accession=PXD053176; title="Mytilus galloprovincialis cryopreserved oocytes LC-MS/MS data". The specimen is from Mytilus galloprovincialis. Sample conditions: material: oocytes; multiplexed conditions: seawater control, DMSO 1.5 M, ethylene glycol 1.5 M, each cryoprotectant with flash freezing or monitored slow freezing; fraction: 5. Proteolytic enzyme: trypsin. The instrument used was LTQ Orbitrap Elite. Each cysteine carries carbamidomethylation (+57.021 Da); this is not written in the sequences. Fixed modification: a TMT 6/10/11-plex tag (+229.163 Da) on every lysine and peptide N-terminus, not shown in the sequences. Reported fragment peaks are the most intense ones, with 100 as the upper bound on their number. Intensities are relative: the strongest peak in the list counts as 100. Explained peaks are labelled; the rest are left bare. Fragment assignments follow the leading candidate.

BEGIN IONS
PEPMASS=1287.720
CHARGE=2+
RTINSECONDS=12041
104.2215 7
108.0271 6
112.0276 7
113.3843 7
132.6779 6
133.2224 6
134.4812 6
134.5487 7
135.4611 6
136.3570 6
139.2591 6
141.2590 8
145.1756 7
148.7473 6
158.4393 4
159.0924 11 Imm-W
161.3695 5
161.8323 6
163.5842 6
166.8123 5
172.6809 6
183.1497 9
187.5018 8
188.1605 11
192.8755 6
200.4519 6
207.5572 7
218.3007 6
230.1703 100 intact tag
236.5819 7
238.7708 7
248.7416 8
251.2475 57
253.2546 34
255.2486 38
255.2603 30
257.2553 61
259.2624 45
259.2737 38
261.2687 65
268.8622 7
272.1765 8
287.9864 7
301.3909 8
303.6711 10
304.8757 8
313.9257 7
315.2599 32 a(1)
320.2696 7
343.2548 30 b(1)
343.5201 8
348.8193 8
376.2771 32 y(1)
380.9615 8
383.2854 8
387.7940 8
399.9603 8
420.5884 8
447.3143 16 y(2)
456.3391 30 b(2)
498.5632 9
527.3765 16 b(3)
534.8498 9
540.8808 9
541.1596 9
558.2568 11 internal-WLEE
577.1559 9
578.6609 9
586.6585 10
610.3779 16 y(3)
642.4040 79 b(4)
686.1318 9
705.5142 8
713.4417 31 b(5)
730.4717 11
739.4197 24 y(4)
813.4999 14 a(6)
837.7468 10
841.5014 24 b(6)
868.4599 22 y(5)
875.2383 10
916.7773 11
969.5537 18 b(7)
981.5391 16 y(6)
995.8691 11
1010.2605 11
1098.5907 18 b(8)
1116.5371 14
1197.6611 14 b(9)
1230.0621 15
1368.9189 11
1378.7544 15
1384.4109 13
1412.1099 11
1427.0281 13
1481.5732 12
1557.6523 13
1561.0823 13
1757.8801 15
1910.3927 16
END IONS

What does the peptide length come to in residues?
18 amino acid residues.

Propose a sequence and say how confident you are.
ILADAQQEVPLWLEEYAK 90%

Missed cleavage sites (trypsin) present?
No, none.